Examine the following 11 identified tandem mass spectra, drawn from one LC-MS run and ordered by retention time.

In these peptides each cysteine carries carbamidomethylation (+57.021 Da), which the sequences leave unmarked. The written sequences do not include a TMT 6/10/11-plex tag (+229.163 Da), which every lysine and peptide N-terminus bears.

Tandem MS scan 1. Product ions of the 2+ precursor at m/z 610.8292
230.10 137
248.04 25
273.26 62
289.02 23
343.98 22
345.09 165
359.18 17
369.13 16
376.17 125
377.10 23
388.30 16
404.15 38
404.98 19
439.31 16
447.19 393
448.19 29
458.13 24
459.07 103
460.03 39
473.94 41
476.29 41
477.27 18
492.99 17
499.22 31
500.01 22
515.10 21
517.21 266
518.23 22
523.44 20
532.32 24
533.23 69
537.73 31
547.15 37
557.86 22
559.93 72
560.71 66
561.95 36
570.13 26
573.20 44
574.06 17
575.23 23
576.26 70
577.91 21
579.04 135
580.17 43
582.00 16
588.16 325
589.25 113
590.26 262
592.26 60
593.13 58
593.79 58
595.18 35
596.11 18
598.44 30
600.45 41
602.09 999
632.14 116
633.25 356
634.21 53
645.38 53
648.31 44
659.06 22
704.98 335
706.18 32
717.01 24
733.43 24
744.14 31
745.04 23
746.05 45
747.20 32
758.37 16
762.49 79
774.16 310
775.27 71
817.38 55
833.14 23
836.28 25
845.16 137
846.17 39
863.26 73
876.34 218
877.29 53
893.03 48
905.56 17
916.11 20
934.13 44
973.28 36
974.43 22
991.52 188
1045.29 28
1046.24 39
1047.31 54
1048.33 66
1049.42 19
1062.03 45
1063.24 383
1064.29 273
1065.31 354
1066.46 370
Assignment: DNEGEAK
Reliability: confident
Error: -1.0 ppm
Intensity explained: 41%
Bonds covered: 6 of 6
Order not shown by the fragments: none
What each peak is: 602.09 (precursor-18^2), 447.19 (y2), 633.25 (y4), 588.16 (b3), 774.16 (b5), 876.34 (y6), 345.09 (b1), 845.16 (b6), 376.17 (y1), 589.25 (b3 M+1), 459.07 (b2), 775.27 (b5 M+1), 576.26 (y3), 877.29 (y6 M+1), 634.21 (y4 M+1), 460.03 (b2 M+1), 846.17 (b6 M+1), 448.19 (y2 M+1), 570.13 (b3-18), 377.10 (y1 M+1)

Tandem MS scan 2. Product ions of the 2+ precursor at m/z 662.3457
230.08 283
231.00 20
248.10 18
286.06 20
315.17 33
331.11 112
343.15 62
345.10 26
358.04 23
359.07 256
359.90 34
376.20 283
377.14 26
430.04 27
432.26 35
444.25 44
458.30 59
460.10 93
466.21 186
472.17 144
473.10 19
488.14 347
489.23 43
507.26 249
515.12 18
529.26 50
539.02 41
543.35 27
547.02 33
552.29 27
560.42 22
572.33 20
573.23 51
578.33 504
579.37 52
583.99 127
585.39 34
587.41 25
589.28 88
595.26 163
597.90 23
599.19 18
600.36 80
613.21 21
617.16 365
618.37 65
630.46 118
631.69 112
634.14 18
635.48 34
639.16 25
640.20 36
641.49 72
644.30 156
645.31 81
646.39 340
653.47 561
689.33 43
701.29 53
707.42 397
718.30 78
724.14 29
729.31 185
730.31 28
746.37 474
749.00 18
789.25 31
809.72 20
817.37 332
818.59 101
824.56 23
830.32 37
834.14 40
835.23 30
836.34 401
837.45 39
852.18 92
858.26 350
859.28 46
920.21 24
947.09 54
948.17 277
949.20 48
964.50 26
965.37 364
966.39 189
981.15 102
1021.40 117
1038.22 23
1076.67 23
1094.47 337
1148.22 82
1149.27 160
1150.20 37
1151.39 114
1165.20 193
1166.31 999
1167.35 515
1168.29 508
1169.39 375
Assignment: EEEEAMK
Reliability: confident
Error: -1.9 ppm
Intensity explained: 42%
Bonds covered: 6 of 6
Order not shown by the fragments: none
What each peak is: 653.47 (precursor-18^2), 578.33 (y3), 746.37 (b4), 836.34 (y5), 707.42 (y4), 617.16 (b3), 965.37 (y6), 488.14 (b2), 817.37 (b5), 376.20 (y1), 948.17 (b6), 359.07 (b1), 507.26 (y2), 966.39 (y6 M+1), 331.11 (a1), 460.10 (a2), 589.28 (a3), 718.30 (a4), 579.37 (y3 M+1), 949.20 (b6 M+1), 689.33 (y4-18), 837.45 (y5 M+1), 359.90 (b1 M+1), 377.14 (y1 M+1), 599.19 (b3-18)

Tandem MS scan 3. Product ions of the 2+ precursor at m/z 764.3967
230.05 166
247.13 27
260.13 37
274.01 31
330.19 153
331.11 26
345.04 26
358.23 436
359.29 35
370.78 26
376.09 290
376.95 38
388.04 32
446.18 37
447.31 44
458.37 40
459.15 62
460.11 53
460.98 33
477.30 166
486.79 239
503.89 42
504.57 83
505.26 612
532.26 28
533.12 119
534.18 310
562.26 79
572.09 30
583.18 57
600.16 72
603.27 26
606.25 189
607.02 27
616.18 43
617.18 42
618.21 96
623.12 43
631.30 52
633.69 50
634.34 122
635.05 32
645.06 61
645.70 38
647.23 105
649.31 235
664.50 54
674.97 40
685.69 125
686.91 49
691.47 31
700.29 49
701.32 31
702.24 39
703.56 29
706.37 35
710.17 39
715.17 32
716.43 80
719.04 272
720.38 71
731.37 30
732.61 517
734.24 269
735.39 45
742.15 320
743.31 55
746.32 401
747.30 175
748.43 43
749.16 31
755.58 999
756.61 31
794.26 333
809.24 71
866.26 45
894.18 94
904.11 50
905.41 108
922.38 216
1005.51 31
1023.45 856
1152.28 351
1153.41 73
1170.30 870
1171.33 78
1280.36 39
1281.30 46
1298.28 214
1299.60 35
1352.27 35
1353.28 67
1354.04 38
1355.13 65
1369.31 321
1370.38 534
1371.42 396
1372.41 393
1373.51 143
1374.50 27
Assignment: QFTQCEEK
Reliability: confident
Error: -1.1 ppm
Intensity explained: 45%
Bonds covered: 6 of 7
Order not shown by the fragments: none
What each peak is: 755.58 (precursor-18^2), 1170.30 (y7), 1023.45 (y6), 505.26 (y2 or b2), 358.23 (b1), 1152.28 (b7), 794.26 (y4), 376.09 (y1), 734.24 (b4), 922.38 (y5), 606.25 (b3), 477.30 (a2), 330.19 (a1), 634.34 (y3), 905.41 (y5-17), 894.18 (b5), 716.43 (b4-18), 1171.33 (y7 M+1), 735.39 (b4 M+1), 616.18 (y3-18), 376.95 (y1 M+1)

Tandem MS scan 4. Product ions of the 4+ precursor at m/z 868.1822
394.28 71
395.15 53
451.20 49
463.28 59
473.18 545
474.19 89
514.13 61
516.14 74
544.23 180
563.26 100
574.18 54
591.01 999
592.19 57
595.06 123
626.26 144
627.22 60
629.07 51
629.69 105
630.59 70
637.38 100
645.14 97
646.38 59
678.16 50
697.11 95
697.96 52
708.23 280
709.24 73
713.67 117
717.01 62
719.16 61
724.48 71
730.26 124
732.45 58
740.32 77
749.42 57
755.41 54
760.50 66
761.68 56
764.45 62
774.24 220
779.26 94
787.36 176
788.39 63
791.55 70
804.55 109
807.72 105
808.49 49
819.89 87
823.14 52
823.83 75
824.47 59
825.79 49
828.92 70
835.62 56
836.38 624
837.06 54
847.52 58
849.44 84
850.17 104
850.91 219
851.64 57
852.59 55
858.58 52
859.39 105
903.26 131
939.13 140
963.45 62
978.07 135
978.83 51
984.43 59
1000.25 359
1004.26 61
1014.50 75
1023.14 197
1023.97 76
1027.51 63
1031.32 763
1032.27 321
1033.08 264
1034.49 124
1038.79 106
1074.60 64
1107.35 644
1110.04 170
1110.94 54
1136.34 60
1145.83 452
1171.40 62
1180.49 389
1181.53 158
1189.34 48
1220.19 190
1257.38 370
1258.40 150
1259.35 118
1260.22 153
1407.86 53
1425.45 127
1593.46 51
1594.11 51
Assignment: SEGAAEEQPEPAPAPEQEAAAPGPAAGGEAPK
Reliability: confident
Error: -1.5 ppm
Intensity explained: 52%
Bonds covered: 17 of 31
Order not shown by the fragments: S1-A4, P11-A12, P13-A14, P15-E16, Q17-E18, P22-A26, G28-E29, P31-K32
What each peak is: 591.01 (y11^2), 1031.32 (b8), 1107.35 (y22^2), 473.18 (y2), 1145.83 (b21^2), 1180.49 (y11), 1257.38 (b10), 1032.27 (b8 M+1), 774.24 (b6), 1023.14 (y20^2), 1220.19 (y24^2), 544.23 (y3), 787.36 (y6), 1110.04 (b20^2), 1181.53 (y11 M+1), 1258.40 (b10 M+1), 626.26 (y12^2), 939.13 (y18^2), 903.26 (b7), 1425.45 (b12), 730.26 (y5), 1038.79 (b18^2), 645.14 (b5), 474.19 (y2 M+1), 788.39 (y6 M+1), 1171.40 (y23^2), 574.18 (b4), 825.79 (y16^2)

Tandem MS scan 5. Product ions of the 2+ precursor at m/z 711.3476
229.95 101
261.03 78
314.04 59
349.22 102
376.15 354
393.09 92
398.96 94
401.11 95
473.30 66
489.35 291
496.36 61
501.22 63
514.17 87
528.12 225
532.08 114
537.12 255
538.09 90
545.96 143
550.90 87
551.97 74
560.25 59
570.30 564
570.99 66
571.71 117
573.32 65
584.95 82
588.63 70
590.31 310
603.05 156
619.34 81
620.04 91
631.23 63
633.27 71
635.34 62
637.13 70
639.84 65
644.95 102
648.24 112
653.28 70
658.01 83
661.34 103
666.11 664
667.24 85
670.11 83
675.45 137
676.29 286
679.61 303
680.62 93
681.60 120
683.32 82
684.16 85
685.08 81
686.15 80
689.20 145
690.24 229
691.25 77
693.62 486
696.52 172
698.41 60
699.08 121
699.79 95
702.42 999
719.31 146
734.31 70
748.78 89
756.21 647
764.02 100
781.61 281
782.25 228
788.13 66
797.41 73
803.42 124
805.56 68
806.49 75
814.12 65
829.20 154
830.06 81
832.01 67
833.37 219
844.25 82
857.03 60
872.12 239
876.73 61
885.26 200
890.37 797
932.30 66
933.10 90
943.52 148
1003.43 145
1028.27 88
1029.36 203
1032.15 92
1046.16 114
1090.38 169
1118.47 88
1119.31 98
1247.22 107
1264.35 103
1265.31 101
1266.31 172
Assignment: YTFDEFSQR
Reliability: confident
Error: -1.4 ppm
Intensity explained: 22%
Bonds covered: 4 of 8
Order not shown by the fragments: T2-D4, F6-S7, Q8-R9
What each peak is: 702.42 (precursor-18^2), 666.11 (y5), 756.21 (b4), 537.12 (y4), 1029.36 (y8), 885.26 (b5), 1119.31 (b7), 393.09 (b1), 538.09 (y4 M+1), 667.24 (y5 M+1)

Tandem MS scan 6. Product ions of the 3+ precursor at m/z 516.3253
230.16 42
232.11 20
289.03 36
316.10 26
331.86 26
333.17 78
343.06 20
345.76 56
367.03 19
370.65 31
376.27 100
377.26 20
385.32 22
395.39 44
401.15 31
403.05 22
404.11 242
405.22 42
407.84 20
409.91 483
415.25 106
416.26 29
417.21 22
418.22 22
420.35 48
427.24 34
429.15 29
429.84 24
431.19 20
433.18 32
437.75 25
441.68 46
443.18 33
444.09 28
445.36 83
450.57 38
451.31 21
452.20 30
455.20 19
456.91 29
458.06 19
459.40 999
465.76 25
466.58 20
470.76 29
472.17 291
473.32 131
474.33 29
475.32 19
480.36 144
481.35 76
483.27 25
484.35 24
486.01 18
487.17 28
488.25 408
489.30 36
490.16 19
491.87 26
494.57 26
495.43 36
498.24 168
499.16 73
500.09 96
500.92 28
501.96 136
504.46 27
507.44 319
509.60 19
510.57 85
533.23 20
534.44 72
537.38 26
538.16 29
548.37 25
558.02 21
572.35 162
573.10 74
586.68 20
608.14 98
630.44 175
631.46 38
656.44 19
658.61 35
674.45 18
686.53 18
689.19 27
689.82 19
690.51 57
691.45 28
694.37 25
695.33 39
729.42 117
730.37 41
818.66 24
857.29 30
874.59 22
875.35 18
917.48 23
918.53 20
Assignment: HIPIQVILATGR
Reliability: confident
Error: -1.1 ppm
Intensity explained: 41%
Bonds covered: 7 of 11
Order not shown by the fragments: H1-I2, P3-I4, G11-R12
What each peak is: 459.40 (b6^2), 409.91 (b5^2), 404.11 (y4), 630.44 (y6), 572.35 (b8^2), 480.36 (b2), 729.42 (y7), 608.14 (b9^2), 510.57 (precursor-18^3), 333.17 (y3), 690.51 (b4), 405.22 (y4 M+1), 730.37 (y7 M+1), 631.46 (y6 M+1), 691.45 (b4 M+1), 232.11 (y2)

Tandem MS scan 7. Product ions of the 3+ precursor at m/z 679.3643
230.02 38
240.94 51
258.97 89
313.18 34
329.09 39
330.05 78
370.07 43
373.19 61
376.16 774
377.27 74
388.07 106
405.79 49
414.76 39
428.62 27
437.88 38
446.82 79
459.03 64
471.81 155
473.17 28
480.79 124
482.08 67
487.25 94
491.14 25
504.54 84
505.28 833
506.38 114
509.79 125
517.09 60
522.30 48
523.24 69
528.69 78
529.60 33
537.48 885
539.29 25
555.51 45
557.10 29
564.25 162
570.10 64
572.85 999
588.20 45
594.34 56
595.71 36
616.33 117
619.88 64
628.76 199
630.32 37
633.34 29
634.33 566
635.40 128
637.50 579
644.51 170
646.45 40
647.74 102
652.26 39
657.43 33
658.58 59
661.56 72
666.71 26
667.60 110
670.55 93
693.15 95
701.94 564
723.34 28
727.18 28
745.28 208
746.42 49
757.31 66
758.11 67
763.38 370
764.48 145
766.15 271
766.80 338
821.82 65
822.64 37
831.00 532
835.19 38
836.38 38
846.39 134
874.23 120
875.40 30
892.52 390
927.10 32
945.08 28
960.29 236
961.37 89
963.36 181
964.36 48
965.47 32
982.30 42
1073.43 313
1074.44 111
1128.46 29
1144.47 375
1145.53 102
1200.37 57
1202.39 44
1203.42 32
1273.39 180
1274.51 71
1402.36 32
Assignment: VSDLTTNLAEEEEK
Reliability: confident
Error: -0.8 ppm
Intensity explained: 72%
Bonds covered: 11 of 13
Order not shown by the fragments: S2-L4
What each peak is: 572.85 (b9^2), 537.48 (b8^2), 505.28 (y2), 376.16 (y1), 637.50 (b10^2), 634.33 (y3), 701.94 (b11^2), 831.00 (b13^2), 892.52 (y5), 1144.47 (b9), 763.38 (y4), 766.80 (b12^2), 1073.43 (b8), 960.29 (b7), 745.28 (b5), 963.36 (y6), 644.51 (b4), 471.81 (b7-18^2), 764.48 (y4 M+1), 846.39 (b6), 635.40 (y3 M+1), 480.79 (b7^2), 874.23 (y5-18), 616.33 (y3-18 or a4), 506.38 (y2 M+1), 1074.44 (b8 M+1), 388.07 (a2), 1145.53 (b9 M+1), 487.25 (y2-18), 961.37 (b7 M+1), 377.27 (y1 M+1), 746.42 (b5 M+1), 964.36 (y6 M+1), 646.45 (y9^2), 329.09 (b1), 595.71 (y8^2)

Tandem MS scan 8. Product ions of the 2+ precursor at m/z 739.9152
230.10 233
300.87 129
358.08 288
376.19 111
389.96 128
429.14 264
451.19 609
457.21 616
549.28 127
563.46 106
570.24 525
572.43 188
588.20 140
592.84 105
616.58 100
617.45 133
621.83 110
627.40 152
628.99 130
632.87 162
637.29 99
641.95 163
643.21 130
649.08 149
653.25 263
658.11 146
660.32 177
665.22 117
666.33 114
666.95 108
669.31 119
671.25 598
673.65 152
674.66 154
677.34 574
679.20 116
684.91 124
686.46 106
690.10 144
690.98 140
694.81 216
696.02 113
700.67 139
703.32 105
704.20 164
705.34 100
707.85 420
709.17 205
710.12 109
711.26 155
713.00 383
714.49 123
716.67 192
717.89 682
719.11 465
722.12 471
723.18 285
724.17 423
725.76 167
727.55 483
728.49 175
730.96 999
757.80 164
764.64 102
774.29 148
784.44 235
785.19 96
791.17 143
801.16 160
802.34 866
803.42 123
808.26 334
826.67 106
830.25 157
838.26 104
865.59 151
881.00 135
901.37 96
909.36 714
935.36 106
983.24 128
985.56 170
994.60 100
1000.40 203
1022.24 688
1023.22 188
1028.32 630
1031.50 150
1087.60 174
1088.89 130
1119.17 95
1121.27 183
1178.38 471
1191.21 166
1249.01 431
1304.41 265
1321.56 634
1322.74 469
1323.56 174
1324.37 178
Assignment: AGVLTMPEYLR
Reliability: confident
Error: -0.5 ppm
Intensity explained: 36%
Bonds covered: 7 of 10
Order not shown by the fragments: P7-E8, Y9-R11
What each peak is: 730.96 (precursor-18^2), 802.34 (b6), 909.36 (y7), 1022.24 (y8), 1028.32 (b8), 457.21 (b3), 451.19 (y3), 671.25 (b5), 677.34 (y5), 570.24 (b4), 1178.38 (y10), 808.26 (y6), 358.08 (b2), 429.14 (a3), 653.25 (b5-18), 1023.22 (y8 M+1), 803.42 (b6 M+1)

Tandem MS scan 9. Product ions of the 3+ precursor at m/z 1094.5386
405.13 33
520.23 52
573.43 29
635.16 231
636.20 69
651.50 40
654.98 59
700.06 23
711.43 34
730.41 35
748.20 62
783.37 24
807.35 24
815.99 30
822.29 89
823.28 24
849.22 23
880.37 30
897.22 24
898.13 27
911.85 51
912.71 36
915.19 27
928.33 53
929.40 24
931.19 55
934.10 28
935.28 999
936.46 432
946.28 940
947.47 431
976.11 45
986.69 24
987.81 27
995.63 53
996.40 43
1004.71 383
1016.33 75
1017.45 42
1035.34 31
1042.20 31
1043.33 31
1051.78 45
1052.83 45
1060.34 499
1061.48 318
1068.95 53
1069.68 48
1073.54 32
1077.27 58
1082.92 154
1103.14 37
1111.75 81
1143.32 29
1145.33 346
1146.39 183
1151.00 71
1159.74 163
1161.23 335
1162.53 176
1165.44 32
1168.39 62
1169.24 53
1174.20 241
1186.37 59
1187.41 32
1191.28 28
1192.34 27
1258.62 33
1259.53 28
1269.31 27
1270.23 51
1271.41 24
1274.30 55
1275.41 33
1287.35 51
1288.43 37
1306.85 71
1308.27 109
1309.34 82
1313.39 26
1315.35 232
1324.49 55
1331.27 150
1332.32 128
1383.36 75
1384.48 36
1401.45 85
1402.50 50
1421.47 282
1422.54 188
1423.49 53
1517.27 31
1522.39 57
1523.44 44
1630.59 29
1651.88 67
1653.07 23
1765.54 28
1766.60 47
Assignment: EEYGNIPIYITENGQGLTNPTLDDTER
Reliability: confident
Error: +0.0 ppm
Intensity explained: 68%
Bonds covered: 17 of 26
Order not shown by the fragments: E1-N5, P7-I8, G14-Q15, T25-R27
What each peak is: 935.28 (b6), 946.28 (y8), 1060.34 (y9), 936.46 (b6 M+1), 947.47 (y8 M+1), 1004.71 (b16^2), 1145.33 (b8), 1161.23 (y10), 1061.48 (y9 M+1), 1421.47 (b10), 1174.20 (y21^2), 635.16 (y5), 1422.54 (b10 M+1), 1146.39 (b8 M+1), 1331.27 (y12), 1332.32 (y12 M+1), 1308.27 (b9), 822.29 (b5), 1309.34 (b9 M+1), 1111.75 (b18^2), 636.20 (y5 M+1), 748.20 (y6), 1168.39 (b19^2), 1274.30 (y11), 1068.95 (y19^2), 405.13 (y3), 1275.41 (y11 M+1), 880.37 (y16^2), 1630.59 (y15), 1143.32 (y10-18), 1765.54 (b13), 1313.39 (y12-18), 823.28 (b5 M+1), 849.22 (y7)

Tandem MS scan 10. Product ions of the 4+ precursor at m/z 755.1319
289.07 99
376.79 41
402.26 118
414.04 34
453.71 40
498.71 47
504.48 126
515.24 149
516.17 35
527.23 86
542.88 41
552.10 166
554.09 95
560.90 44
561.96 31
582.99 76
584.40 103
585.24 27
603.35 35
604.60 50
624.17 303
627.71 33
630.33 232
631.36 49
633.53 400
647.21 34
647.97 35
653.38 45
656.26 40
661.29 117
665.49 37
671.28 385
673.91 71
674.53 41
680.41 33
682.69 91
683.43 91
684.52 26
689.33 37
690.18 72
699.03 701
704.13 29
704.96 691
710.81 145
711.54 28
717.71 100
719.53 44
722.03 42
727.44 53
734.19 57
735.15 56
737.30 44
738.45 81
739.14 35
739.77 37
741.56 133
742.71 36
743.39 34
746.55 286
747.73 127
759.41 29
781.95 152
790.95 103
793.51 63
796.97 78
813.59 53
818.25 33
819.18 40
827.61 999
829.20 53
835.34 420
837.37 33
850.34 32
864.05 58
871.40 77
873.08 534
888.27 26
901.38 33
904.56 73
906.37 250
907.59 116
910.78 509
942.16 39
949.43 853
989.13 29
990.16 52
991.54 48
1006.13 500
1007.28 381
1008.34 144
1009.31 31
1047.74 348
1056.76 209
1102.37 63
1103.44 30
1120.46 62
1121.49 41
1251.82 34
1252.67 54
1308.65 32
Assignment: HLAEFTHVEAECPFLTFEDLLNR
Reliability: confident
Error: +1.0 ppm
Intensity explained: 55%
Bonds covered: 11 of 22
Order not shown by the fragments: H1-E4, F5-C12, N22-R23
What each peak is: 827.61 (y13^2 or b12^2), 949.43 (b14^2), 704.96 (b16^3), 873.08 (b20^3), 910.78 (b21^3), 1006.13 (b15^2), 835.34 (b19^3), 633.53 (b14^3), 671.28 (b15^3), 906.37 (y7), 630.33 (y5), 1056.76 (b16^2), 552.10 (b12^3), 515.24 (y4), 504.48 (y8^2), 402.26 (y3), 584.40 (b13^3), 289.07 (y2), 682.69 (y11^2 or b10^2), 738.45 (b11-18^2), 1120.46 (y9), 631.36 (y5 M+1), 1121.49 (y9 M+1), 516.17 (y4 M+1), 680.41 (b4), 1308.65 (b20^2), 759.41 (y6)

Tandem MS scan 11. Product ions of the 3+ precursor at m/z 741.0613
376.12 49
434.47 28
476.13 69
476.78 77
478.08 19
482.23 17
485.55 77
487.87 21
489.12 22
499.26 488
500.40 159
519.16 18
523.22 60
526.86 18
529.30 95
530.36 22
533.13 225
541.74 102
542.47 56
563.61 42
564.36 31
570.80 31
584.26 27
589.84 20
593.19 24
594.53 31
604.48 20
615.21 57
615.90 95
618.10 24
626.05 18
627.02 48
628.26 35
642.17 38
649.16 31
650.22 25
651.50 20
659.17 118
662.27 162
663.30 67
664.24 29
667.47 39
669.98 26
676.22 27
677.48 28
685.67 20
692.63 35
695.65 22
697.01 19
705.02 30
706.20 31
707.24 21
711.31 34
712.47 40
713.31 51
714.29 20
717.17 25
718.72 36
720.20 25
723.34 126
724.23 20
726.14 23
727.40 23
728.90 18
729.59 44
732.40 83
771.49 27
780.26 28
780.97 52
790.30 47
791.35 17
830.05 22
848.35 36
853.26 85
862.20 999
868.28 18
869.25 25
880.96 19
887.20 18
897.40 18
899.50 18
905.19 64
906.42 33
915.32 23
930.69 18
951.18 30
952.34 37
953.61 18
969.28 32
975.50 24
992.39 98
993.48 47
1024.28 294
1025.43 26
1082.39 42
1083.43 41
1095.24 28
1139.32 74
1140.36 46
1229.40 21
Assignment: EGLPLETLFSDQYPQVR
Reliability: confident
Error: -0.4 ppm
Intensity explained: 51%
Bonds covered: 8 of 16
Order not shown by the fragments: E1-L3, P4-L8, P14-V16
What each peak is: 862.20 (b13^2), 499.26 (y4), 1024.28 (b16^2), 533.13 (b8-18^2 or b8-17^2), 662.27 (y5), 500.40 (y4 M+1), 659.17 (b10^2), 541.74 (b8^2), 992.39 (y8), 529.30 (b3), 853.26 (b13-18^2 or b13-17^2), 663.30 (y5 M+1), 790.30 (y6), 993.48 (y8 M+1), 530.36 (b3 M+1), 791.35 (y6 M+1)

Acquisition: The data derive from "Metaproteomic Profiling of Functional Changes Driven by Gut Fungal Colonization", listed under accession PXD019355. The sample comes from Mus musculus. Experimental condition: material: jejunal tissue. Protein cleavage by trypsin. The peptide ions were fragmented by CID; the mass spectrometer was Orbitrap Fusion Lumos. Fragment m/z values are accurate only to about 0.5.